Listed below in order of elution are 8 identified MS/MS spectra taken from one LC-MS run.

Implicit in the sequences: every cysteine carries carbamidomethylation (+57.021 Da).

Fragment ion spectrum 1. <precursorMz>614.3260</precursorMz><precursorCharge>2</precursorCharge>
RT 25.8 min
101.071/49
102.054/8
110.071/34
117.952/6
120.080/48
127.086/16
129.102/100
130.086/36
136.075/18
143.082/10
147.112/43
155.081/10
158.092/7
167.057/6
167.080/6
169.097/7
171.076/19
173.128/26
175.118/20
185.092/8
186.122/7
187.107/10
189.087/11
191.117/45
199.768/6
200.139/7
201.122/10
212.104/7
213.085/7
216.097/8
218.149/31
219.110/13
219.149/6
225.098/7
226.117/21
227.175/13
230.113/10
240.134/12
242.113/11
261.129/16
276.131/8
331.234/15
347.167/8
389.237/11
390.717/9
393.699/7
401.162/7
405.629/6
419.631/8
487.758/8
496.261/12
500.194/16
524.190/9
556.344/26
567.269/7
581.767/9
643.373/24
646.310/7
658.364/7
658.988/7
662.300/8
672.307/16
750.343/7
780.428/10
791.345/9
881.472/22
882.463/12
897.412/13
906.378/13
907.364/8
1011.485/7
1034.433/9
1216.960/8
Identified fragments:
  147.112 y1
  218.149 y2
  331.234 y3
  556.344 y5
  643.373 y6
  780.428 y7
  390.717 y7++
  881.472 y8
  219.110 b2
  347.167 b3
  672.307 b6
  897.412 b8
  129.102 y1-H2O
  130.086 y1-NH3
  200.139 y2-H2O
  201.122 y2-NH3
  496.261 y9-H2O++
  567.269 b5-H2O
  191.117 a2
  101.071 imm(Q)
  110.071 imm(H)
  120.080 imm(F)
Shortlist: {"AFQTHSPQIAK": "99%"}
Modified residues: none | Calculated monoisotopic mass: 1226.6408 Da | Bonds covered: 8 of 10 | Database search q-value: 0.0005 | Observed mass: 1226.637 Da

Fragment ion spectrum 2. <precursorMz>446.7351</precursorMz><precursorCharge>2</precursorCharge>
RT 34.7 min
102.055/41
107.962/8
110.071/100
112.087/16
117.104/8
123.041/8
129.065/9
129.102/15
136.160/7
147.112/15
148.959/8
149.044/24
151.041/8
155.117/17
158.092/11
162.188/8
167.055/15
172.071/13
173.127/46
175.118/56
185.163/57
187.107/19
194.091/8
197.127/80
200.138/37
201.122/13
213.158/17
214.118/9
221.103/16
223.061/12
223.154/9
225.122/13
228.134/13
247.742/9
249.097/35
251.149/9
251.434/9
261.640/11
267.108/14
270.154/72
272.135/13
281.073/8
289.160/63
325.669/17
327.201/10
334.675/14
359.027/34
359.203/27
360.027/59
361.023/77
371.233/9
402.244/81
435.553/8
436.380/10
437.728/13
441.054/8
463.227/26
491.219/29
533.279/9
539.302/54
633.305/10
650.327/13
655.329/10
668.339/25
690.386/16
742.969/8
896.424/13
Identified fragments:
  175.118 y1
  289.160 y2
  402.244 y3
  539.302 y4
  270.154 y4++
  668.339 y5
  334.675 y5++
  225.122 b2
  491.219 b4
  158.092 y1-NH3
  272.135 y2-NH3
  261.640 y4-NH3++
  650.327 y5-H2O
  325.669 y5-H2O++
  197.127 a2
  463.227 a4
  437.728 precursor-H2O++
  200.138 int LN-CO
  223.154 int HL-CO
  228.134 int LN
  249.097 int EH-H2O
  251.149 int HL
  267.108 int EH
  102.055 imm(E)
  110.071 imm(H)
  112.087 imm(R-NH3)
Shortlist: {"[Gln->pyro-Glu]-QIEHLNR": "98%"}
Modified residues: cyclisation to pyroglutamate on the N-terminus | Calculated monoisotopic mass: 891.4563 Da | Bonds covered: 5 of 6 | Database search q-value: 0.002 | Observed mass: 891.456 Da

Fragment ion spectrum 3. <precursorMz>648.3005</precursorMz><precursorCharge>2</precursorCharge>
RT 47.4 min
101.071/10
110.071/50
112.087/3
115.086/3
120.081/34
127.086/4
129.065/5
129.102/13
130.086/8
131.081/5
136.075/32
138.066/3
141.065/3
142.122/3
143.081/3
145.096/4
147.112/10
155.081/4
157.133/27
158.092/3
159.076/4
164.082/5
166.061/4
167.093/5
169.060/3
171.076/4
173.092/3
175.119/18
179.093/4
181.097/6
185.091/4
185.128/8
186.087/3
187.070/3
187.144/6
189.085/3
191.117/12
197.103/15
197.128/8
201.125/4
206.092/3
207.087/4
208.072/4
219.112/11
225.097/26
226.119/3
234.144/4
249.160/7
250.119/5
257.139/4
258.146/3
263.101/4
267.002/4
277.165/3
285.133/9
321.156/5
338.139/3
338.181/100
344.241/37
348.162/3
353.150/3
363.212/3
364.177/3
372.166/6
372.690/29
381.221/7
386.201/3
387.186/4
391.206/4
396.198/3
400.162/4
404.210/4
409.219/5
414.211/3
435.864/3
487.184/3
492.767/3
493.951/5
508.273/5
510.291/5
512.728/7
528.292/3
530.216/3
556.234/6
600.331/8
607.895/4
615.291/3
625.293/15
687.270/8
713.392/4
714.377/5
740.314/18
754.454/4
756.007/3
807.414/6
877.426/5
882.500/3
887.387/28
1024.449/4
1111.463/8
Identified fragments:
  175.119 y1
  338.181 y2
  625.293 y5
  740.314 y6
  887.387 y7
  1024.449 y8
  512.728 y8++
  185.128 b2
  409.219 b4
  158.092 y1-NH3
  321.156 y2-NH3
  391.206 b4-H2O
  157.133 a2
  381.221 a4
  145.096 int AT-CO
  155.081 int AT-H2O
  159.076 int DA-CO
  173.092 int AT
  187.070 int DA
  197.103 int SH-CO
  201.125 int IS
  207.087 int SH-H2O
  225.097 int SH
  257.139 int HF-CO
  263.101 int FD
  285.133 int HF
  372.166 int SHF
  400.162 int HFD
  110.071 imm(H)
  112.087 imm(R-NH3)
  120.081 imm(F)
  136.075 imm(Y)
Shortlist: {"AISHFDATDYR": "99%"}
Modified residues: none | Calculated monoisotopic mass: 1294.5942 Da | Bonds covered: 7 of 10 | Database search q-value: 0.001 | Observed mass: 1294.586 Da

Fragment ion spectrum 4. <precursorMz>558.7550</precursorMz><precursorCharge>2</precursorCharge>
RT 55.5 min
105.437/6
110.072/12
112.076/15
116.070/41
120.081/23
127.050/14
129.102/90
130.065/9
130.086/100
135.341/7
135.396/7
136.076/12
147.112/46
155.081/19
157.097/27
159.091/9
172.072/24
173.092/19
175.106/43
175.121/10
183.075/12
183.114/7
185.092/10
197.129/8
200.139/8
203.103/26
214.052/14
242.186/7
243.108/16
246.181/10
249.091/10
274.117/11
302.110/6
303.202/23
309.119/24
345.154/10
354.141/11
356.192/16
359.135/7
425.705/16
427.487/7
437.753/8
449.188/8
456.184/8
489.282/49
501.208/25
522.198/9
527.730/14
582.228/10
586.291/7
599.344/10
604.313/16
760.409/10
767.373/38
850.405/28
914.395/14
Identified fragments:
  147.112 y1
  246.181 y2
  303.202 y3
  489.282 y4
  604.313 y5
  767.373 y6
  914.395 y7
  203.103 b2
  129.102 y1-H2O
  130.086 y1-NH3
  586.291 y5-H2O
  850.405 y7-CH4SO
  449.188 y7-NH3++
  185.092 b2-H2O
  175.106 a2
  359.135 int DWG
  522.198 int YDWG
  136.076 imm(Y)
  159.091 imm(W)
Shortlist: {"TTM[Oxidation]YDWGVK": "99%"}
Modified residues: oxidation on M3 | Calculated monoisotopic mass: 1115.4957 Da | Bonds covered: 7 of 8 | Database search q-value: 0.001 | Observed mass: 1115.495 Da

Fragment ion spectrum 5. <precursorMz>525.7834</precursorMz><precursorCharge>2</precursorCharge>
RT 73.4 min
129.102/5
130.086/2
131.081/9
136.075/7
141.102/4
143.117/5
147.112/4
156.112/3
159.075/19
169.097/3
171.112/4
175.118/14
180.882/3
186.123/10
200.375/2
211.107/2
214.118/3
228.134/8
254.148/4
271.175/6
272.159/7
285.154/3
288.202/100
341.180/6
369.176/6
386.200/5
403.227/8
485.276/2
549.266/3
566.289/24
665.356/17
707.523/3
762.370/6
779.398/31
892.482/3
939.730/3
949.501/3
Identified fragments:
  175.118 y1
  288.202 y2
  403.227 y3
  566.289 y4
  665.356 y5
  779.398 y6
  892.482 y7
  949.501 y8
  159.075 b2
  272.159 b3
  386.200 b4
  271.175 y2-NH3
  549.266 y4-NH3
  762.370 y6-NH3
  254.148 b3-H2O
  369.176 b4-NH3
  131.081 a2
  143.117 int GL-CO
  171.112 int GL
  186.123 int NV-CO
  214.118 int NV
  228.134 int LN
  285.154 int GLN
  136.075 imm(Y)
Shortlist: {"TGLNVYDIR": "99%"}
Modified residues: none | Calculated monoisotopic mass: 1049.5506 Da | Bonds covered: 8 of 8 | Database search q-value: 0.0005 | Observed mass: 1049.552 Da

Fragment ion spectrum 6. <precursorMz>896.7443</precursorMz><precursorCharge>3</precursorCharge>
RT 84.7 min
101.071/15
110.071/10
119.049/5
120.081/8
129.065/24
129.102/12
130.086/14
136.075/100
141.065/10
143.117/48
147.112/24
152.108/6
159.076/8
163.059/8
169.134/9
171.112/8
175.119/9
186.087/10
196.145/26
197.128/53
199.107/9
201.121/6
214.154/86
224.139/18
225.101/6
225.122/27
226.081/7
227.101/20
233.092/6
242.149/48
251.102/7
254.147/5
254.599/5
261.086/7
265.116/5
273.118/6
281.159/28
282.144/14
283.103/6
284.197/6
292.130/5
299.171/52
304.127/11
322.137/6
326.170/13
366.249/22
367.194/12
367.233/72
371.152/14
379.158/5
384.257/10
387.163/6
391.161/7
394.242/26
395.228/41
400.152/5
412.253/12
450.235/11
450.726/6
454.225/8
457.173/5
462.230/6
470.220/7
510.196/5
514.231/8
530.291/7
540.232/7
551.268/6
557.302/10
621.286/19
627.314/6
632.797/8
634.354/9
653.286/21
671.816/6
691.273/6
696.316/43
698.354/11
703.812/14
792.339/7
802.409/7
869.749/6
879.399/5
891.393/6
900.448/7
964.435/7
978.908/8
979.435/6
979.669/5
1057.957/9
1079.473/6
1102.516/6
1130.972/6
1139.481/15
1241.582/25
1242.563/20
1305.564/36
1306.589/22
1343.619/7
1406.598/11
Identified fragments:
  147.112 y1
  367.194 y3
  514.231 y4
  627.314 y5
  698.354 y6
  964.435 y8
  1079.473 y9
  540.232 y9++
  1305.564 y11
  653.286 y11++
  1406.598 y12
  703.812 y12++
  242.149 b2
  299.171 b3
  412.253 b4
  129.102 y1-H2O
  130.086 y1-NH3
  450.235 y4-CH4SO
  634.354 y6-CH4SO
  900.448 y8-CH4SO
  621.286 y11-CH4SO++
  671.816 y12-CH4SO++
  224.139 b2-H2O
  225.122 b2-NH3
  281.159 b3-H2O
  282.144 b3-NH3
  394.242 b4-H2O
  395.228 b4-NH3
  557.302 b5-H2O
  802.409 b8-H2O
  1102.516 b11-NH3
  101.071 a1
  214.154 a2
  384.257 a4
  141.065 int SA-H2O
  143.117 int LG-CO
  159.076 int SA
  171.112 int LG
  186.087 int GQ
  199.107 int TP
  227.101 int PE
  233.092 int YS-H2O
  251.102 int YS
  265.116 int YT
  273.118 int SGQ
  284.197 int LGI
  304.127 int YSA-H2O
  322.137 int YSA
  379.158 int NYT
  387.163 int SGQN
  110.071 imm(H)
  136.075 imm(Y)
Shortlist: {"QLGIYSASGQNYTPEDHEALM[Oxidation]GYK": "90%"}
Modified residues: oxidation on M21 | Calculated monoisotopic mass: 2687.2173 Da | Bonds covered: 12 of 23 | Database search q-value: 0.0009 | Observed mass: 2687.211 Da

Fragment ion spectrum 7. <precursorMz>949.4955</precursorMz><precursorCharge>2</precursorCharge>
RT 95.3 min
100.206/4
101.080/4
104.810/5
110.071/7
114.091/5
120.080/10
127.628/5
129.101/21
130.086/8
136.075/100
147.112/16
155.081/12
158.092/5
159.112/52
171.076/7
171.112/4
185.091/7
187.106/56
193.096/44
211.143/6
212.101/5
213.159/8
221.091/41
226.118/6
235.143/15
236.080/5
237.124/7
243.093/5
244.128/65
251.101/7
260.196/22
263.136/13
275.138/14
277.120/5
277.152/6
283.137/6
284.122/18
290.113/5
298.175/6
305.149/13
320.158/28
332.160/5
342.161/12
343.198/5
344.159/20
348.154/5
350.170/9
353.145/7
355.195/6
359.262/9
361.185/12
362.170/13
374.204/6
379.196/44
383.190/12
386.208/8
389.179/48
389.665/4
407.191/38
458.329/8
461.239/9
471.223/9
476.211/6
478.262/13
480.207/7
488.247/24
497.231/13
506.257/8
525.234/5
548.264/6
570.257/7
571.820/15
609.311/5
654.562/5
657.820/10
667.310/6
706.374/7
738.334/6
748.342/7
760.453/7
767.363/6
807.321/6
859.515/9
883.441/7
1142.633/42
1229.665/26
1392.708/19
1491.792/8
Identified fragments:
  147.112 y1
  260.196 y2
  359.262 y3
  458.329 y4
  760.453 y7
  859.515 y8
  1142.633 y11
  571.820 y11++
  1229.665 y12
  1491.792 y14
  187.106 b2
  244.128 b3
  407.191 b4
  506.257 b5
  129.101 y1-H2O
  130.086 y1-NH3
  226.118 b3-H2O
  389.179 b4-H2O
  488.247 b5-H2O
  738.334 b7-H2O
  159.112 a2
  379.196 a4
  478.262 a5
  155.081 int PG
  185.091 int SP
  193.096 int GY-CO
  213.159 int VL
  221.091 int GY
  235.143 int YV-CO
  251.101 int YS
  263.136 int YV
  284.122 int PGE
  320.158 int VGY
  332.160 int VYS-H2O
  348.154 int YSP
  350.170 int VYS
  383.190 int PGEV
  497.231 int PGEVN
  136.075 imm(Y)
Shortlist: {"SVGYVYSPGEVNSTVVLK": "99%"}
Modified residues: none | Calculated monoisotopic mass: 1896.9833 Da | Bonds covered: 12 of 17 | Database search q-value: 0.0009 | Observed mass: 1896.976 Da

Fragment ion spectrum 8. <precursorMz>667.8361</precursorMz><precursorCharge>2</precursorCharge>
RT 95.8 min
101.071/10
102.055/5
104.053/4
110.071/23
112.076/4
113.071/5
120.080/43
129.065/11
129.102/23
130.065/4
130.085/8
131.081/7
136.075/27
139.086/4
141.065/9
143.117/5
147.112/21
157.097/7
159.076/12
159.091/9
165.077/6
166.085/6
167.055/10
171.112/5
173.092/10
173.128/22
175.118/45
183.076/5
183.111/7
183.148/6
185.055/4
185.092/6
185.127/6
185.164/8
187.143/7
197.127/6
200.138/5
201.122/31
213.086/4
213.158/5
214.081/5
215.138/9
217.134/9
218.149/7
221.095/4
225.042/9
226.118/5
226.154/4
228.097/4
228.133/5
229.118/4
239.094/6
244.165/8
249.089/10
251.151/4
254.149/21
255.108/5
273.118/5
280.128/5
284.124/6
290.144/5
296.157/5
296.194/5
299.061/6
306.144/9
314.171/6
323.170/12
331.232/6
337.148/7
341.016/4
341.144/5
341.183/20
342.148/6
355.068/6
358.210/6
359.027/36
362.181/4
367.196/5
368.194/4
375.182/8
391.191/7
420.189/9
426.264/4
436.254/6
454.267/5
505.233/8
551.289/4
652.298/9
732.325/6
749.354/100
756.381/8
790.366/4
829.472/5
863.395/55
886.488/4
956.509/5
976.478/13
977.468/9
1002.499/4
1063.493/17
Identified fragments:
  175.118 y1
  290.144 y2
  391.191 y3
  505.233 y4
  652.298 y5
  749.354 y6
  375.182 y6++
  863.395 y7
  976.478 y8
  159.076 b2
  273.118 y2-NH3
  732.325 y6-NH3
  141.065 b2-H2O
  254.149 b3-H2O
  341.183 b4-H2O
  454.267 b5-H2O
  131.081 a2
  244.165 a3
  120.080 imm(F)
Shortlist: {"GTLSLNPFNTDR": "99%"}
Modified residues: none | Calculated monoisotopic mass: 1333.6626 Da | Bonds covered: 9 of 11 | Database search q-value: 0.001 | Observed mass: 1333.658 Da

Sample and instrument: Protein digestion was performed with trypsin. Fragmentation by HCD; spectra measured on Q Exactive.